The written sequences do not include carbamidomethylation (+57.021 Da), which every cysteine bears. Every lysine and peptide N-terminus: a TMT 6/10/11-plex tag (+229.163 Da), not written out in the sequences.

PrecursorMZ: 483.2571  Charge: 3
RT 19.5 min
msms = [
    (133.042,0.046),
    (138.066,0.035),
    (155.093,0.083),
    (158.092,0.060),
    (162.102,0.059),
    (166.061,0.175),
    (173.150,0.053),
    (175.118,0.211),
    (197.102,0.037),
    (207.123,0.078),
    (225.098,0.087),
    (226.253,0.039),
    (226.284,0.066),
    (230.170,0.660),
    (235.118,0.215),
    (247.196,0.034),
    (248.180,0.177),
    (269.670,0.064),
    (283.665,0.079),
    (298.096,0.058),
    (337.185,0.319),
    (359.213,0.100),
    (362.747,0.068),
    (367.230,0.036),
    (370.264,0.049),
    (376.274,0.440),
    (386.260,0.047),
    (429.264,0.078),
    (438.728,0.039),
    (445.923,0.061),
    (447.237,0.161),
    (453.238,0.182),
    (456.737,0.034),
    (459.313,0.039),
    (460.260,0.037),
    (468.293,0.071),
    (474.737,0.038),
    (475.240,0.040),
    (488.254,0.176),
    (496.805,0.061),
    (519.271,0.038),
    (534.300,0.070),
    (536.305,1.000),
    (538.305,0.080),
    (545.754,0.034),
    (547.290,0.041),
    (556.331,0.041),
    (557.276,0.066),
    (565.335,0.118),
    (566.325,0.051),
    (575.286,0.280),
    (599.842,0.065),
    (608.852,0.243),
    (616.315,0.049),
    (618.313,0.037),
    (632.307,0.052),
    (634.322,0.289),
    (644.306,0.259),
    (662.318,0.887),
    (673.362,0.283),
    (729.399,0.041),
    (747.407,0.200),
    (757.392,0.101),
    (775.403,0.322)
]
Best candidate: EESSIHCK
P(correct): 0.99
Mods: only the fixed ones | Chemical formula: C55[13C]8H104N14[15N]2O20S | Mass error: -3.3 ppm | Intensity explained: 62% | Cleavages seen: 7 of 7 | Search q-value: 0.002 | Source protein: Activity-dependent neuroprotector homeobox protein (ADNP, Q9H2P0) | Residues: 217-224 | Organism: Homo sapiens | Measured neutral mass: 1446.749 Da
Identified fragments: 376.274 -> y1 | 536.305 -> y2 | 673.362 -> y3 | 337.185 -> y3²⁺ | 359.213 -> b1 | 488.254 -> b2 | 575.286 -> b3 | 662.318 -> b4 | 775.403 -> b5 | 456.737 -> b6²⁺ | 557.276 -> b3-H2O | 644.306 -> b4-H2O | 757.392 -> b5-H2O | 460.260 -> a2 | 547.290 -> a3 | 634.322 -> a4 | 747.407 -> a5 | 298.096 -> int. HC | 133.042 -> C(cam) immonium | 230.170 -> whole tag

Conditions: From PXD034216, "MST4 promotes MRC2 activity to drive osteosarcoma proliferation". Sample: Homo sapiens. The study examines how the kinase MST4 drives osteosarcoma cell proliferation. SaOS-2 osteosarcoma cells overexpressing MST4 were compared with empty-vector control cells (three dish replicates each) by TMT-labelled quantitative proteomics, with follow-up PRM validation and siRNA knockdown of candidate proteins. Sample details: strain: SaOS-2; material: osteosarcoma cells; tmt mix: MST4 overexpression and empty vector control, three replicates each. Protein digestion was performed with trypsin. Acquired on Orbitrap Fusion with HCD.